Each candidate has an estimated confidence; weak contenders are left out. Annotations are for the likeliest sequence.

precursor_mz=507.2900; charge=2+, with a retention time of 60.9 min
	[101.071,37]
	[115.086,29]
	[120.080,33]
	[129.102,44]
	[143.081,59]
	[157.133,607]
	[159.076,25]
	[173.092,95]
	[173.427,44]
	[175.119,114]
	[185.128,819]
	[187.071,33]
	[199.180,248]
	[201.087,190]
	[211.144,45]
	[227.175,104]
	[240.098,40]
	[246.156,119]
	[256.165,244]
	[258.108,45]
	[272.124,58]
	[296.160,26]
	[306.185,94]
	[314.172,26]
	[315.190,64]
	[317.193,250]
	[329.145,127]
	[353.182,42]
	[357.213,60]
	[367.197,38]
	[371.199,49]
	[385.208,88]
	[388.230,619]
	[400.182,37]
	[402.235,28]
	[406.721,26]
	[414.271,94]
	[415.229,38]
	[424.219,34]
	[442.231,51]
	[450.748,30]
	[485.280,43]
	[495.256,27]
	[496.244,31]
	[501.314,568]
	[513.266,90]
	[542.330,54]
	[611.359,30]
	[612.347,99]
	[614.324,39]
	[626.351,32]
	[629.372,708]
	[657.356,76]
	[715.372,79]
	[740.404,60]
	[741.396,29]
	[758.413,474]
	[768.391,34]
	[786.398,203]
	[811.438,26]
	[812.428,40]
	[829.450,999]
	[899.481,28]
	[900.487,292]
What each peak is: 175.119 y1 +R, 246.156 y2 +A, 317.193 y3 +A, 388.230 y4 +A, 501.314 y5 +L, 629.372 y6 +Q, 315.190 y6++, 758.413 y7 +E, 829.450 y8 +A, 415.229 y8++, 900.487 y9 +A, 450.748 y9++, 185.128 b2 +LA, 256.165 b3 +A, 385.208 b4 +E, 513.266 b5 +Q, 626.351 b6 +L, 371.199 y4-NH3, 612.347 y6-NH3, 740.404 y7-H2O, 811.438 y8-H2O, 812.428 y8-NH3, 406.721 y8-NH3++, 442.231 y9-NH3++, 367.197 b4-H2O, 495.256 b5-H2O, 496.244 b5-NH3, 157.133 a2, 357.213 a4, 115.086 int(AA-CO), 143.081 int(AA), 173.092 int(AE-CO), 201.087 int(AE), 240.098 int(EQ-H2O), 258.108 int(EQ), 272.124 int(AAE), 329.145 int(AEQ), 400.182 int(AAEQ), 101.071 Q immonium
Best hit: LAAEQLAAAR, probability 0.99
PTMs: none; Formula: C43H76N14O14; Intensity explained: 83%; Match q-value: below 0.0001; Taxon: [Clostridium] asparagiforme
Likely co-fragmented peptide: LLEDGAPAVK, charge 2, m/z 506.79; its peaks: 227.175 b2, 414.271 y4, 542.330 y6, 657.356 y7, 786.398 y8, 899.481 y9

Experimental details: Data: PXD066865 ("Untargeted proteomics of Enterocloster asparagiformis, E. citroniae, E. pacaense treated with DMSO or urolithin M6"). Experimental condition: material: cell lysate; treatment: vehicle (DMSO); time: 4 h. Digestion protease: trypsin. Data acquired on Orbitrap Fusion.